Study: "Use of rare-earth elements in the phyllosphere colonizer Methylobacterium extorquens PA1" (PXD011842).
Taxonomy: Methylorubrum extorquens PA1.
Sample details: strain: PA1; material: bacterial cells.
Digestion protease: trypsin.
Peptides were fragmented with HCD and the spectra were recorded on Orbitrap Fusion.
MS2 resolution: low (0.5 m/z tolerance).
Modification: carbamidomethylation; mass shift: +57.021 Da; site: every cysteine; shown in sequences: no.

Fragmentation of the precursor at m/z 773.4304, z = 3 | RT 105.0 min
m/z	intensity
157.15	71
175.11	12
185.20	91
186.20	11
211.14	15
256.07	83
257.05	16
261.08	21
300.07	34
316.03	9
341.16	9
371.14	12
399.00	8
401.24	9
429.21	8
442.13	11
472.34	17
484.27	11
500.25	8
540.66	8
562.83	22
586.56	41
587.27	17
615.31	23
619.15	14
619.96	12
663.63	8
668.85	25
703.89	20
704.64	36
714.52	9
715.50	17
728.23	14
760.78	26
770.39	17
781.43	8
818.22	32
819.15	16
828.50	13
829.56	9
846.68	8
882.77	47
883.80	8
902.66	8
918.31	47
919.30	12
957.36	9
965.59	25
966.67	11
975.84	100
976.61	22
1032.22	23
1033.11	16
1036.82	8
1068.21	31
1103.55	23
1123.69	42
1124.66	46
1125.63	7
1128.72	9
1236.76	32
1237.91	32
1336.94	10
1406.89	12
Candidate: LAALDAEDLAVISAHLQDAILR (99%)
Molecular formula: C102H172N28O33
Error: +2.2 ppm
Intensity explained: 57%
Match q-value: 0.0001
From protein: DUF2948 family protein (BK022_14920, A0A1S1P4K1)
Organism: Methylorubrum extorquens
Order not fixed by the main ion series: A10-V11
What each peak is: 975.84: y18++ | 185.20: b2 | 256.07: b3 | 157.15: a2 or y1-H2O | 882.77: y16++ | 918.31: y17++ | 1123.69: y10 | 1236.76: y11 | 818.22: y15++ | 760.78: y14++ | 965.59: y8 | 1103.55: y21++ | 1032.22: y19++ | 703.89: y13++ | 715.50: y6 | 472.34: y4 | 587.27: y5 | 619.15: y11++ | 828.50: y7 | 1406.89: y13 | 175.11: y1 | 966.67: y8 M+1 | 484.27: b5 | 401.24: y3 | 781.43: b8-H2O | 1036.82: y9